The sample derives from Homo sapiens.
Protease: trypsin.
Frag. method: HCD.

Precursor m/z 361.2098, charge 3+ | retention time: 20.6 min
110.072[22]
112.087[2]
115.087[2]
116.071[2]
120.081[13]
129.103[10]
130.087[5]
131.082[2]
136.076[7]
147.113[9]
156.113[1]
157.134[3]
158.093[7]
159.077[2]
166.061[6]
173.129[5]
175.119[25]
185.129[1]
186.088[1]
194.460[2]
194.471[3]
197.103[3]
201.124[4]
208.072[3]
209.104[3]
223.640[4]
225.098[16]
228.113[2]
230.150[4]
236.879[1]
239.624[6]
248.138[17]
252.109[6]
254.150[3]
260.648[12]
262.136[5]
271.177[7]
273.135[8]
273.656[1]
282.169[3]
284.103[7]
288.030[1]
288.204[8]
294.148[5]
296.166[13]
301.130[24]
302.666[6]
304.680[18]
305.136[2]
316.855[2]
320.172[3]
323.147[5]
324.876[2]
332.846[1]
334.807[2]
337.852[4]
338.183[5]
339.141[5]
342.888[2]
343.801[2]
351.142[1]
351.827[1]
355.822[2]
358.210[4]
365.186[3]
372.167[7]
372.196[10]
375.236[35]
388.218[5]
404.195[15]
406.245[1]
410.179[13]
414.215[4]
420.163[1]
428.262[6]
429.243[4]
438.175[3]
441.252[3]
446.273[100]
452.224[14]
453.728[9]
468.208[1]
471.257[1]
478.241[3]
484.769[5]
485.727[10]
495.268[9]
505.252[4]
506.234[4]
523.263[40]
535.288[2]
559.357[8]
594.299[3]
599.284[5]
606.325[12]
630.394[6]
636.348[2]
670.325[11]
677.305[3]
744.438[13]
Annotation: 175.119 [y1 +R]; 288.204 [y2 +L]; 375.236 [y3 +S]; 446.273 [y4 +A]; 223.640 [y4++]; 559.357 [y5 +I]; 630.394 [y6 +A]; 744.438 [y7 +N]; 441.252 [y8++ +H]; 484.769 [y9++ +S]; 201.124 [b2 +LS]; 338.183 [b3 +H]; 452.224 [b4 +N]; 523.263 [b5 +A]; 262.136 [b5++]; 636.348 [b6 +I]; 158.093 [y1-NH3]; 271.177 [y2-NH3]; 358.210 [y3-NH3]; 428.262 [y4-H2O]; 429.243 [y4-NH3]; 320.172 [b3-H2O]; 505.252 [b5-H2O]; 506.234 [b5-NH3]; 173.129 [a2]; 495.268 [a5]; 131.082 [AS-CO internal]; 157.134 [AI-CO internal]; 159.077 [AS internal]; 185.129 [AI internal]; 186.088 [NA internal]; 197.103 [SH-CO internal]; 225.098 [SH internal]; 252.109 [HN internal]; 323.147 [HNA internal]; 339.141 [SHN internal]; 410.179 [SHNA internal]; 110.072 [imm H]; 112.087 [imm R-NH3]
Candidate: LSHNAIASLR (prob. 0.99)
Chemical formula: C46H80N16O14
Precursor error: +3.3 ppm
Species: Homo sapiens